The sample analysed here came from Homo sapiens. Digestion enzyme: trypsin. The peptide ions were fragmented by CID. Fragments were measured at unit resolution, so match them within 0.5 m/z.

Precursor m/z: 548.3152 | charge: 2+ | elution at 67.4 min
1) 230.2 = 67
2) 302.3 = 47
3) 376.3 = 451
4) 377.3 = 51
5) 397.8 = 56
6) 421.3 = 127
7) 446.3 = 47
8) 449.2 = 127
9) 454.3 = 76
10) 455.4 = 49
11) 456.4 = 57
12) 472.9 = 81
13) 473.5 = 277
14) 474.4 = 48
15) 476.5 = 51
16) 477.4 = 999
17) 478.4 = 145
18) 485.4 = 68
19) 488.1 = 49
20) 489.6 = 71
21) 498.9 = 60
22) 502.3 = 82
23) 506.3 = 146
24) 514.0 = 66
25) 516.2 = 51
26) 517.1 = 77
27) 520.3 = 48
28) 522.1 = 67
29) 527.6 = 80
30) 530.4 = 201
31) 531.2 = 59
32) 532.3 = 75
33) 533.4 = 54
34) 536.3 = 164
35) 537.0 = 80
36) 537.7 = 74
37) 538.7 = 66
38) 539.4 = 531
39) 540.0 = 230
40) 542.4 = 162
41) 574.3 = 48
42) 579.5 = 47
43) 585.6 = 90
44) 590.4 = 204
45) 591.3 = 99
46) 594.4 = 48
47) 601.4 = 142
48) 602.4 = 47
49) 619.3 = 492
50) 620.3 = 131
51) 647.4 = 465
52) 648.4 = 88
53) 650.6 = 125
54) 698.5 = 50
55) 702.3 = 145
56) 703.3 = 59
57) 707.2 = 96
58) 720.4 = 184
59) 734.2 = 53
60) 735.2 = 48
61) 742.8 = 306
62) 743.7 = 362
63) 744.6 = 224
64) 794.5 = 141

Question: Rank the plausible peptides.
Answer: VSDFGLTK[TMT6plex] [0.99]

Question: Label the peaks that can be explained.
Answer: 376.3 is y1 | 477.4 is y2 | 590.4 is y3 | 647.4 is y4 | 794.5 is y5 | 397.8 is y5²⁺ | 302.3 is b3 | 449.2 is b4 | 506.3 is b5 | 619.3 is b6 | 720.4 is b7 | 702.3 is b7-H2O | 539.4 is precursor-H2O²⁺ | 377.3 is y1 M+1 | 478.4 is y2 M+1 | 591.3 is y3 M+1 | 620.3 is b6 M+1 | 648.4 is y4 M+1 | 703.3 is b7-H2O M+1